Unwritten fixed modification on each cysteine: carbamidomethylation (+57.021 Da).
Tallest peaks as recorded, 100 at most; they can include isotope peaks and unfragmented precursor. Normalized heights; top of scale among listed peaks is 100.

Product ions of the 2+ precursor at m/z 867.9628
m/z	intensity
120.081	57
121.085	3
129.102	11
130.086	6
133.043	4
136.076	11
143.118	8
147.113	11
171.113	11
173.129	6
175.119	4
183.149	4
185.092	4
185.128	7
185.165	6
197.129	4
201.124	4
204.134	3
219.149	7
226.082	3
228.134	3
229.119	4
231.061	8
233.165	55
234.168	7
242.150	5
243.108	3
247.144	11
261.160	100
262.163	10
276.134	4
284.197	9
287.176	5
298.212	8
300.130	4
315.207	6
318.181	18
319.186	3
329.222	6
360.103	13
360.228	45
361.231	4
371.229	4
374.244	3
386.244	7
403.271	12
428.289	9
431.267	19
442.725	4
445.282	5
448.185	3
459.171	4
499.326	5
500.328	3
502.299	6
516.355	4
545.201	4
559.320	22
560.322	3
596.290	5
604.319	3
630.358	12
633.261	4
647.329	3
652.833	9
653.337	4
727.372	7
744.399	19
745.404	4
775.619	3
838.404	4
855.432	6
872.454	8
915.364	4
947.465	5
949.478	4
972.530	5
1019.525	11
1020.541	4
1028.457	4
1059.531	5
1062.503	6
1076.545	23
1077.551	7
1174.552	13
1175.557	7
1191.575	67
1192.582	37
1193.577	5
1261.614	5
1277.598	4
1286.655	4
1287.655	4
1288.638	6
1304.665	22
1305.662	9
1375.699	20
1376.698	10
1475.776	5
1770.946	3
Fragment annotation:
m/z 147.11: y1 +K
m/z 502.30: y4 +NQL
m/z 559.32: y5 +G
m/z 630.36: y6 +A
m/z 744.40: y7 +N
m/z 872.45: y8 +Q
m/z 1019.53: y9 +F
m/z 1076.55: y10 +G
m/z 1191.58: y11 +N(+0.98)
m/z 596.29: y11++
m/z 1304.67: y12 +L
m/z 652.83: y12++
m/z 1375.70: y13 +A
m/z 261.16: b2 +LF
m/z 360.23: b3 +V
m/z 431.27: b4 +A
m/z 129.10: y1-H2O
m/z 130.09: y1-NH3
m/z 371.23: y3-NH3
m/z 727.37: y7-NH3
m/z 855.43: y8-NH3
m/z 1059.53: y10-NH3
m/z 1174.55: y11-NH3
m/z 233.17: a2
m/z 403.27: a4
m/z 143.12: int VA-CO
m/z 171.11: int VA
m/z 185.13: int AL
m/z 201.12: int LN(+0.98)-CO
m/z 219.15: int FV-CO
m/z 229.12: int LN(+0.98)
m/z 242.15: int QL
m/z 243.11: int QN
m/z 247.14: int FV
m/z 276.13: int FQ
m/z 284.20: int VAL
m/z 300.13: int GNQ
m/z 318.18: int FVA
m/z 448.19: int N(+0.98)GFQ
m/z 120.08: immonium F
m/z 121.09: immonium F isotope
m/z 234.17: a2 isotope
m/z 262.16: b2 isotope
m/z 319.19: int FVA isotope
m/z 361.23: b3 isotope
m/z 560.32: y5 isotope
m/z 653.34: y12++ isotope
m/z 745.40: y7 isotope
m/z 1077.55: y10 isotope
m/z 1175.56: y11-NH3 isotope
m/z 1192.58: y11 isotope
m/z 1193.58: y11 2nd isotope
m/z 1305.66: y12 isotope
m/z 1376.70: y13 isotope
Leading candidate: LFVALN(+0.98)GFQNAGNQLK, probability 0.99
Formula: C79H123N21O23
Monoisotopic mass: 1733.9101 Da
Mass error: +0.6 ppm
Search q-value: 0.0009
From protein: Very long-chain specific acyl-CoA dehydrogenase, mitochondrial (acadvl, A0A8C4NIA6)
Location: 470-485
Organism: Dicentrarchus labrax
Stretches of unproven order: L1-F2, N13-L15

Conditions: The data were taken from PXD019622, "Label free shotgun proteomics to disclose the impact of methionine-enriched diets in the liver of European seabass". The sample material stems from Dicentrarchus labrax. Recorded for this sample: material: liver; time: 85 days of feeding. Proteolysis was carried out with trypsin. Mass spectrometer used: Q Exactive.